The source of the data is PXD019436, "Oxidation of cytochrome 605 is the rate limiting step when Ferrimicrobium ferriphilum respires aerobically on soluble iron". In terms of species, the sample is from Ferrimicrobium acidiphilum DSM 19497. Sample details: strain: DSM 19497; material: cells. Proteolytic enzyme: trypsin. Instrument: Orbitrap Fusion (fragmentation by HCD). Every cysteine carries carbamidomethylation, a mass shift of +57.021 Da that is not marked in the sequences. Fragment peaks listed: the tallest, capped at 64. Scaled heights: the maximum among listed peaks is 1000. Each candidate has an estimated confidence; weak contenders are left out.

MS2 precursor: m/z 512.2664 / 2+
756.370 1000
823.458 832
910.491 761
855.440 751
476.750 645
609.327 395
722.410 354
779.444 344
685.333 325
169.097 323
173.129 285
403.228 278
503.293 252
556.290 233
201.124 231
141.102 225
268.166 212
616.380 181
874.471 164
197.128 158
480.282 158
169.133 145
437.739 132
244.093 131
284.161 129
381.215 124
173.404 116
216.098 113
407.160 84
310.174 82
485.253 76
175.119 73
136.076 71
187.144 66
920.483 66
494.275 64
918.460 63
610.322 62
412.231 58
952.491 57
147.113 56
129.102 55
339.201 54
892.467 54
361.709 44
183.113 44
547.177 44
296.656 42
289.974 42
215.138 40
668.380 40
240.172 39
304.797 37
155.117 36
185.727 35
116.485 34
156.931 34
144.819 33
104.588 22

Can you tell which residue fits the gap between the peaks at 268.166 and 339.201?
The peaks are 71.035 apart, matching alanine (A) with residue mass 71.037.

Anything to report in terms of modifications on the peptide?
No reportable modification.

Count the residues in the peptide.
Length: 9 residues.

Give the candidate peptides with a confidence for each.
APVAEAFYR
Match confidence: 99%
Other contenders: none

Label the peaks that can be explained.
136.076 -> imm. Y | 141.102 -> a2 | 169.097 -> b2 | 175.119 -> y1 | 240.172 -> a3 | 268.166 -> b3 | 339.201 -> b4 | 476.750 -> y8²⁺ | 485.253 -> y3 | 556.290 -> y4 | 685.333 -> y5 | 756.370 -> y6 | 855.440 -> y7 | 952.491 -> y8

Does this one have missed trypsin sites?
Missed cleavages: none.

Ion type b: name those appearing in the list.
b2, b3 and b4.

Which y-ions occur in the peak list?
y1, y3, y4, y5, y6, y7 and y8.